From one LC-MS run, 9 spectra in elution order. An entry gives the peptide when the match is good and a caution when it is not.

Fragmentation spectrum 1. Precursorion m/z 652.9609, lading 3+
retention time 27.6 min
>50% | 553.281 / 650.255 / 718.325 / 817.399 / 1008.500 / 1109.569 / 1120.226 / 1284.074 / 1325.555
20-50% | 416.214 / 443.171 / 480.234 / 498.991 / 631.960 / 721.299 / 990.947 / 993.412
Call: HDYYAAGSQFVTHTM[Oxidation]GR 90%
Elemental formula: C85H121N25O27S
Theoretical neutral mass: 1955.8584 Da
Error: +1.2 ppm
Precursor neutral mass: 1955.861 Da
Assigned peaks: 718.325 is y6 | 817.399 is y7 | 650.255 is b5 | 721.299 is b6 | 993.412 is b9 | 553.281 is y5-CH4SO | 443.171 is int HTM[Oxidation]G

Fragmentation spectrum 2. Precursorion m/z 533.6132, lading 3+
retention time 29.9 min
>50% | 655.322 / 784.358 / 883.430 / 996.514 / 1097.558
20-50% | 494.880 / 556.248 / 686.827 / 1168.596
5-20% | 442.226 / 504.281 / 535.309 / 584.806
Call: ILGM[Oxidation]ATLVEVHDER 99%
Elemental formula: C68H115N19O23S
Theoretical neutral mass: 1597.8134 Da
Error: +2.7 ppm
Precursor neutral mass: 1597.818 Da
Assigned peaks: 556.248 is y4 | 655.322 is y5 | 784.358 is y6 | 883.430 is y7 | 996.514 is y8 | 1097.558 is y9 | 1168.596 is y10 | 584.806 is y10^2 | 686.827 is y12^2

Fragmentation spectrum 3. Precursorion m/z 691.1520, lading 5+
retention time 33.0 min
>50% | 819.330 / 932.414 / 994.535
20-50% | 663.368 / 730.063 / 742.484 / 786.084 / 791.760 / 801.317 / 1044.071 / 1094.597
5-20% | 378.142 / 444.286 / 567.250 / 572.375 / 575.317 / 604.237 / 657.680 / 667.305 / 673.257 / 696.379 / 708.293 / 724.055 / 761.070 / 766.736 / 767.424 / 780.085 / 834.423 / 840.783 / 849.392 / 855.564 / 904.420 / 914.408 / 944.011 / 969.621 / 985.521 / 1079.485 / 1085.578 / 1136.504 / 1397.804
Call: [Gln->pyro-Glu]-QEHPESQIFGQTVTTNHHGELENLGIKPSLK 99%
Elemental formula: C151H235N43O50
Theoretical neutral mass: 3450.7168 Da
Error: +2.0 ppm
Precursor neutral mass: 3450.724 Da
Assigned peaks: 444.286 is y4 | 572.375 is y5 | 742.484 is y7 | 855.564 is y8 | 969.621 is y9 | 1397.804 is y13 | 944.011 is y17^2 | 994.535 is y18^2 | 663.368 is y18^3 | 1044.071 is y19^2 | 696.379 is y19^3 | 1094.597 is y20^2 | 730.063 is y20^3 | 791.760 is y22^3 | 840.783 is y23^3 | 378.142 is b3 | 604.237 is b5 | 819.330 is b7 | 932.414 is b8 | 1079.485 is b9 | 1136.504 is b10 | 985.521 is y18-H2O^2 | 1085.578 is y20-H2O^2 | 673.257 is b6-H2O | 801.317 is b7-H2O | 914.408 is b8-H2O | 904.420 is a8

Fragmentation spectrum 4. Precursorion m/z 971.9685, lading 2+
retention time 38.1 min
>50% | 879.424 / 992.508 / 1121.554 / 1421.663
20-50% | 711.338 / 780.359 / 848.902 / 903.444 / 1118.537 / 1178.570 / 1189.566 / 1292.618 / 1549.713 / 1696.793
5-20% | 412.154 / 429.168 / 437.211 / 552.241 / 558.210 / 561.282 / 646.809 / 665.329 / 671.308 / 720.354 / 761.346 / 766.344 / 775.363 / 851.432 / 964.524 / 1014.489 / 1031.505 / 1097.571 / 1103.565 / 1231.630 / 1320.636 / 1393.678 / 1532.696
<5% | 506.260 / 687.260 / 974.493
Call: GFAFVTMASGEEAQAAIDK 90%
Elemental formula: C85H131N21O29S
Theoretical neutral mass: 1941.9142 Da
Error: +4.2 ppm
Precursor neutral mass: 1941.922 Da
Assigned peaks: 974.493 is y9 | 1031.505 is y10 | 1118.537 is y11 | 1189.566 is y12 | 1320.636 is y13 | 1421.663 is y14 | 711.338 is y14^2 | 1014.489 is y10-NH3

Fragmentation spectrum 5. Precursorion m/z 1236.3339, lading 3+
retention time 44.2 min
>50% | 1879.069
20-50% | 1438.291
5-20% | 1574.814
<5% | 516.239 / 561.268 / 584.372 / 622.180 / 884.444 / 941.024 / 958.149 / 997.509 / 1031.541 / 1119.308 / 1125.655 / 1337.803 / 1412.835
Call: FEQGVIGTPQLTDSIEIPESVEVLGQKIDLNPIK 60%
Precursor neutral mass: 3705.980 Da
Assigned peaks: 584.372 is y5 | 1125.655 is y10 | 1337.803 is y12 | 1879.069 is y17 | 1438.291 is y26^2 | 561.268 is b5

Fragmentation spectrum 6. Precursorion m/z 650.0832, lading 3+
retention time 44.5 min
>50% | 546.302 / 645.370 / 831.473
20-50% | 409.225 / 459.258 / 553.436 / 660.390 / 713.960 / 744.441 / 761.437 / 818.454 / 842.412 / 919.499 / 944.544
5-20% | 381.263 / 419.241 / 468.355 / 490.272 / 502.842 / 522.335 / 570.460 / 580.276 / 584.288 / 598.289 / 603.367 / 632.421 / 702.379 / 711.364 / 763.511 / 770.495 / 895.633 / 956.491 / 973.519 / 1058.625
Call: [Gln->pyro-Glu]-QIALLKLKLLSVVSGLNR 90%
Elemental formula: C90H162N24O23
Theoretical neutral mass: 1947.2245 Da
Error: +1.7 ppm
Precursor neutral mass: 1947.228 Da
Assigned peaks: 546.302 is y5 | 645.370 is y6 | 744.441 is y7 | 831.473 is y8 | 944.544 is y9 | 713.960 is y13^2 | 770.495 is y14^2 | 522.335 is b5 | 763.511 is b7 | 502.842 is b9^2 | 632.421 is b6-H2O | 468.355 is int LLKL

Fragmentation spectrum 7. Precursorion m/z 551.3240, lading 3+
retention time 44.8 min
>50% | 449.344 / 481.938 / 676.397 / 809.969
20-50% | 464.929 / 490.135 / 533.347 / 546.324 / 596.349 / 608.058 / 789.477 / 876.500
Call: LALTTLYSLESIISK 60%
Precursor neutral mass: 1650.950 Da
Assigned peaks: 676.397 is y6 | 789.477 is y7 | 876.500 is y8

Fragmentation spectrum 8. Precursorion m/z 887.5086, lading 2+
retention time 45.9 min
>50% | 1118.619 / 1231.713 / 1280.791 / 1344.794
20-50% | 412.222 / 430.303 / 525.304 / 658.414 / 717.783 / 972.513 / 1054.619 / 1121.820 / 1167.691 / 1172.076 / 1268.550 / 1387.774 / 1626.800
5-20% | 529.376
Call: GSATIILAM[Oxidation]LEEVGILK 90%
Elemental formula: C79H140N18O25S
Theoretical neutral mass: 1772.9958 Da
Error: +3.9 ppm
Precursor neutral mass: 1773.003 Da
Assigned peaks: 430.303 is y4 | 529.376 is y5 | 658.414 is y6 | 1118.619 is y10 | 1231.713 is y11 | 1344.794 is y12 | 1054.619 is y10-CH4SO | 1280.791 is y12-CH4SO | 412.222 is b5-H2O | 525.304 is b6-H2O

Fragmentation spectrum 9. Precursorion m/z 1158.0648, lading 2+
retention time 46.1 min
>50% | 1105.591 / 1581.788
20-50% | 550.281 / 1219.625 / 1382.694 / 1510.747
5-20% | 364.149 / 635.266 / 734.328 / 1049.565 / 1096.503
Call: DGVSFEVAQYNPPFTLPFMR 90%
Elemental formula: C108H155N25O30S
Theoretical neutral mass: 2314.1092 Da
Error: +2.5 ppm
Precursor neutral mass: 2314.115 Da
Assigned peaks: 550.281 is y4 | 1105.591 is y9 | 1219.625 is y10 | 1382.694 is y11 | 1510.747 is y12 | 1581.788 is y13 | 635.266 is b6 | 734.328 is b7 | 1096.503 is b10 | 364.149 is int SFE

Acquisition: The biological material was derived from Arabidopsis thaliana. Conditions of this sample: strain: Col-0; time: 2.5 weeks growth; medium: soil, 16 hour photoperiod. The proteins underwent trypsin digestion. Note that the instrument was Q Exactive.